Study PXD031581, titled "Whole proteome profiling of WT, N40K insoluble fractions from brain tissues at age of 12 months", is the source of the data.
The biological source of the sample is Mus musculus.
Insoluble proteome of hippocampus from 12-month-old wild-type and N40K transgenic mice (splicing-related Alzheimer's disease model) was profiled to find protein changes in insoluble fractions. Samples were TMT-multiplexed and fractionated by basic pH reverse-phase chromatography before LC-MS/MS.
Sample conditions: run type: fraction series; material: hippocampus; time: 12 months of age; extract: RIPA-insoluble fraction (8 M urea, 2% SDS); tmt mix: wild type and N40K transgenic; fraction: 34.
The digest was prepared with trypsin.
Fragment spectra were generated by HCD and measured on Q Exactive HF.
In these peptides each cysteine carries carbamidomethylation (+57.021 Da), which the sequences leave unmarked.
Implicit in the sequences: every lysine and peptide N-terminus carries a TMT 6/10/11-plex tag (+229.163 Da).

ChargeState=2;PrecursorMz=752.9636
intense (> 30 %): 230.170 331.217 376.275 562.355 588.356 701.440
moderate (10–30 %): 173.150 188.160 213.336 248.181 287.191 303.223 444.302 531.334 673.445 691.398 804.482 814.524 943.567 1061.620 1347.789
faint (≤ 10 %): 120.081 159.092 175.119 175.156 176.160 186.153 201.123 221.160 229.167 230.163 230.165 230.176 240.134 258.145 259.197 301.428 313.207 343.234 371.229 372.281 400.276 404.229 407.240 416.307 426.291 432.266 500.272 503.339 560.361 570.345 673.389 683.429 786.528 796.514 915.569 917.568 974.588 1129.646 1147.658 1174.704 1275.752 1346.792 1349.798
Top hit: TLSGLLEWK (high, 99%)
PTMs: only the fixed ones
Formula: C65[13C]8H119N13[15N]2O18
Precursor error: +4.0 ppm
Backbone bonds with an ion: 8 of 8
From protein: Heterogeneous nuclear ribonucleoprotein L-like (Hnrnpll, Q921F4)
Position in protein: 545-553
Precursor neutral mass: 1503.913 Da
Residues the ladder does not order: none
Annotated peaks: 376.275 -> y1, 562.355 -> y2, 691.398 -> y3, 804.482 -> y4, 917.568 -> y5, 974.588 -> y6, 1061.620 -> y7, 1174.704 -> y8, 331.217 -> b1, 444.302 -> b2, 531.334 -> b3, 588.356 -> b4, 701.440 -> b5, 814.524 -> b6, 943.567 -> b7, 1129.646 -> b8, 673.389 -> y3-H2O, 426.291 -> b2-H2O, 570.345 -> b4-H2O, 683.429 -> b5-H2O, 796.514 -> b6-H2O, 303.223 -> a1, 416.307 -> a2, 503.339 -> a3, 560.361 -> a4, 673.445 -> a5, 786.528 -> a6, 915.569 -> a7, 201.123 -> internal LS, 240.134 -> internal LSG-H2O, 258.145 -> internal LSG, 371.229 -> internal LSGL, 159.092 -> immonium W, 230.170 -> cleaved tag